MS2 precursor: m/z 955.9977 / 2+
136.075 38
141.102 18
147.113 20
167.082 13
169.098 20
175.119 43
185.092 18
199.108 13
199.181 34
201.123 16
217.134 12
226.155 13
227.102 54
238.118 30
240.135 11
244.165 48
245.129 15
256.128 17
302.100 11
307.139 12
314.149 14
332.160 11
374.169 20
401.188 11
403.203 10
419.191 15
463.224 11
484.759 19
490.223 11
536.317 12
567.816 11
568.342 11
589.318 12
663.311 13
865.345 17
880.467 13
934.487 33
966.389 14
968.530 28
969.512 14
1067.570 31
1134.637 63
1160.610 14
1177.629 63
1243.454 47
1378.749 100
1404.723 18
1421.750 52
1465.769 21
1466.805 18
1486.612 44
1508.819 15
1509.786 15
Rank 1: APSFSPFPMK[Carbamyl]LETFLR
Reliability: less likely, 35%
Neutral mass: 1909.981 Da
Interpreted peaks: {"a2": 141.102, "b2": 169.098, "y1": 175.119, "b3-H2O": 238.118, "b3": 256.128, "internal-PSF-H2O": 314.149, "internal-PSF": 332.160, "b4": 403.203, "internal-PSFS": 419.191, "b5": 490.223, "y4": 536.317, "y9++": 589.318, "internal-PSFSPF": 663.311, "y9-NH3": 1160.610, "y9": 1177.629, "y11-NH3": 1404.723, "y11": 1421.750, "y12": 1508.819}

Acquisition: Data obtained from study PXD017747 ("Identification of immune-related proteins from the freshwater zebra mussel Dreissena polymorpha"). Biological source: Dreissena polymorpha. The proteins had been digested by trypsin. For these measurements the instrument was Q Exactive HF.